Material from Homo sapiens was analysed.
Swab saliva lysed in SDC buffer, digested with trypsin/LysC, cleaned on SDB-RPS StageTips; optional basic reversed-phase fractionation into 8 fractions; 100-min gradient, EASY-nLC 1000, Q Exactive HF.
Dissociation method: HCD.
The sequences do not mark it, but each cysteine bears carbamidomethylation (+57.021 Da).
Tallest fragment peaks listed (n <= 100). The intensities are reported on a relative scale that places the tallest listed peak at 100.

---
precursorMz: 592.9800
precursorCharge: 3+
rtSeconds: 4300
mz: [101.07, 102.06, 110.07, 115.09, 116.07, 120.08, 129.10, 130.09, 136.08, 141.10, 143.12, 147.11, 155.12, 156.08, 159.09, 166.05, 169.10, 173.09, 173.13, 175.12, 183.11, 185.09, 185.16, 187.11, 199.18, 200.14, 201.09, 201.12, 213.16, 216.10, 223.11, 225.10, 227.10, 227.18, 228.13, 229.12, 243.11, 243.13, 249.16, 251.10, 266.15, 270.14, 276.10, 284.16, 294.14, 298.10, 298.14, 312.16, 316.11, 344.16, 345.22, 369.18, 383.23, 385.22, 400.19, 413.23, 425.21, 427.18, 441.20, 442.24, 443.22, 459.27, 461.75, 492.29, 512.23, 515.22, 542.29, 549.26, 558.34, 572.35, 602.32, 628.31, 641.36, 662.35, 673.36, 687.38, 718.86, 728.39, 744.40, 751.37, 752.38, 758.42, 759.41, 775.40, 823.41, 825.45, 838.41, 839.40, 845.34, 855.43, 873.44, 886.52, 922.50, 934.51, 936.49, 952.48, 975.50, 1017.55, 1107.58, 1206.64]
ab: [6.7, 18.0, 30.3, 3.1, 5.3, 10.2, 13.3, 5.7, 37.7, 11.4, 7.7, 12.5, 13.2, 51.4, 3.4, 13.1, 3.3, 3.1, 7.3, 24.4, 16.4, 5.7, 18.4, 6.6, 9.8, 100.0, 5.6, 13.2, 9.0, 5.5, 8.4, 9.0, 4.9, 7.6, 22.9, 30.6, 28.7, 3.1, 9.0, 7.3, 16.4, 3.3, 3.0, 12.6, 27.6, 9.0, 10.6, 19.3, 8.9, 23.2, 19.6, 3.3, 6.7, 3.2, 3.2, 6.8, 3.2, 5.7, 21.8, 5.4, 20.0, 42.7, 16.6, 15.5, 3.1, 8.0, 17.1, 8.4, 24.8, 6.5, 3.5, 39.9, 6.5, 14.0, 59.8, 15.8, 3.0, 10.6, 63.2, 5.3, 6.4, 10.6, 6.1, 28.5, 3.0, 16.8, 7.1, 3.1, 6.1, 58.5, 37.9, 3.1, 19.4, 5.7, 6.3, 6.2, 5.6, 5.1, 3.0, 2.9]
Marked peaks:
- Imm-Q, 101.07
- Imm-H, 110.07
- y1, 156.08
- a2, 200.14
- y2-H2O, 225.10
- b2, 228.13
- y2, 243.11
- int. PSV-H2O, 266.15
- int. PSV, 284.16
- y3, 344.16
- int. PSVV, 383.23
- int. LDR, 385.22
- int. DRQ, 400.19
- y8++, 413.23
- y4-H2O, 425.21
- y4, 443.22
- y9++, 461.75
- int. DRQD, 515.22
- y5, 542.29
- y6, 641.36
- y13++, 718.86
- y7, 728.39
- y14++, 775.40
- y8, 825.45
- b7-NH3, 838.41
- b7, 855.43
- y9, 922.50
- b8, 952.48
Assignment: NILDRQDPPSVVVTSH, 99%
Modifications: none
Molecular formula: C76H125N23O26
Mass error: +0.9 ppm
Share of listed intensity explained: 38%
Species: Homo sapiens
Measured neutral mass: 1775.918 Da
Order not fixed by the main ion series: N1-I2, D4-D7